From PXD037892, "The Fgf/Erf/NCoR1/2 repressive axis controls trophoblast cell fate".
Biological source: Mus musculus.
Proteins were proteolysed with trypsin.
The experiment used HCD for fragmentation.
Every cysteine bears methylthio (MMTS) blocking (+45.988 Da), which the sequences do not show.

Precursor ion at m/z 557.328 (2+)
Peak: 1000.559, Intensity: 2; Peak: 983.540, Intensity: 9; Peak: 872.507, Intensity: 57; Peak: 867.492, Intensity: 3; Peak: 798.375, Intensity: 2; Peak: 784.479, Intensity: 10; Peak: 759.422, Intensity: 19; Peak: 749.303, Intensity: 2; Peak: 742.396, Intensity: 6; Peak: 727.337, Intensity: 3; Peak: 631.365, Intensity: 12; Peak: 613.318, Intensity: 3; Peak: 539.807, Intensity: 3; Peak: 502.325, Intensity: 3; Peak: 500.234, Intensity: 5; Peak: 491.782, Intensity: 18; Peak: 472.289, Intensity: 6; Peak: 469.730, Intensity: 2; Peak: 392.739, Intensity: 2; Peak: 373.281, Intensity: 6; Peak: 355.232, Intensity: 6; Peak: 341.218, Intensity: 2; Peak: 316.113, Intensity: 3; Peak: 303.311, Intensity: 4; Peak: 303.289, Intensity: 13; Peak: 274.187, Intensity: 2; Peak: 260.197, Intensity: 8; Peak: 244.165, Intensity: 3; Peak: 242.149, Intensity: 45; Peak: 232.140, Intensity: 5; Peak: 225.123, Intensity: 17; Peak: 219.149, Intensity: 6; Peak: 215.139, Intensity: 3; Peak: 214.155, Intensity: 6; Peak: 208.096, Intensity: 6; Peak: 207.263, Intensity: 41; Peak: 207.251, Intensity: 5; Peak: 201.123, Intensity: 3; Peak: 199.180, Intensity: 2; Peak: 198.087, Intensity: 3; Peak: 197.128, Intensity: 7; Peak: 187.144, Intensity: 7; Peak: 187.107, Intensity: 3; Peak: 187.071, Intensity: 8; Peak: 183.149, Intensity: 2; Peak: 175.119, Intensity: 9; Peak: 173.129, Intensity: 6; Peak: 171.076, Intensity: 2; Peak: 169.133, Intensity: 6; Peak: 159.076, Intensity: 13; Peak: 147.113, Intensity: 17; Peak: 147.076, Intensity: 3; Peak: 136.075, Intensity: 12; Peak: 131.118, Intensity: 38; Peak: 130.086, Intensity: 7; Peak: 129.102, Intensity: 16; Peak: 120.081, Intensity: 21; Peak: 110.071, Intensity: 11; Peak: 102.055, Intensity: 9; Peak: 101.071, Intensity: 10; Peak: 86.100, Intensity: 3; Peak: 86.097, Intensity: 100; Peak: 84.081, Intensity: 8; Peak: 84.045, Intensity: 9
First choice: LQLQEELLK
Assignment confidence: confident, 99%
Monoisotopic mass: 1112.6441 Da
Intensity explained: 57%
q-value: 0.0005
Precursor neutral mass: 1112.641 Da
Termini: one end was not made by the enzyme
Fragment ions:
y1 +K 147.11
y2 +L 260.20
y3 +L 373.28
y4 +E 502.33
y5 +E 631.37
y6 +Q 759.42
y7 +L 872.51
y8 +Q 1000.56
b2 +LQ 242.15
b3 +L 355.23
y1-H2O 129.10
y1-NH3 130.09
y6-NH3 742.40
y8-NH3 983.54
y8-H2O^2 491.78
b2-NH3 225.12
a2 214.16
internal-LQEE 500.23
imm E-H2O 84.05
imm K-NH3 84.08
imm L/I 86.10
imm Q 101.07
imm E 102.06